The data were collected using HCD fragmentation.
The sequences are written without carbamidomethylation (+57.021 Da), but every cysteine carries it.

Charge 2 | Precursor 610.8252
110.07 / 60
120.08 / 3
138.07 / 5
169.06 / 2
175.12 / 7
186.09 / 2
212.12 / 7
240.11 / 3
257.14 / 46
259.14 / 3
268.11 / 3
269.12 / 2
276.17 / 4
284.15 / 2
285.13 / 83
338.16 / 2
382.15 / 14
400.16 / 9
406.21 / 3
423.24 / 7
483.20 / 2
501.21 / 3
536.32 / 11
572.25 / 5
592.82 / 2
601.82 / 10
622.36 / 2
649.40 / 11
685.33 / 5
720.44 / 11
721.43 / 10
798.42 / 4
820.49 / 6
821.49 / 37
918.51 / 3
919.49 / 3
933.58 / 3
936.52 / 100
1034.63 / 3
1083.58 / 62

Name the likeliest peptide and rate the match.
HFDTAILFTR - 99%

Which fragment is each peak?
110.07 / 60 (immonium H)
120.08 / 3 (immonium F)
138.07 / 5 (unassigned)
169.06 / 2 (unassigned)
175.12 / 7 (y1)
186.09 / 2 (unassigned)
212.12 / 7 (unassigned)
240.11 / 3 (unassigned)
257.14 / 46 (a2)
259.14 / 3 (y2-17)
268.11 / 3 (unassigned)
269.12 / 2 (unassigned)
276.17 / 4 (y2)
284.15 / 2 (unassigned)
285.13 / 83 (b2)
338.16 / 2 (unassigned)
382.15 / 14 (b3-18)
400.16 / 9 (b3)
406.21 / 3 (y3-17)
423.24 / 7 (y3)
483.20 / 2 (b4-18)
501.21 / 3 (b4)
536.32 / 11 (y4)
572.25 / 5 (b5)
592.82 / 2 (unassigned)
601.82 / 10 (prec-18^2+)
622.36 / 2 (unassigned)
649.40 / 11 (y5)
685.33 / 5 (b6)
720.44 / 11 (y6)
721.43 / 10 (unassigned)
798.42 / 4 (b7)
820.49 / 6 (unassigned)
821.49 / 37 (y7)
918.51 / 3 (y8-18)
919.49 / 3 (y8-17)
933.58 / 3 (unassigned)
936.52 / 100 (y8)
1034.63 / 3 (unassigned)
1083.58 / 62 (y9)

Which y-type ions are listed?
y1, y2, y3, y4, y5, y6, y7, y8 and y9.

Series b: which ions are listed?
b2, b3, b4, b5, b6 and b7.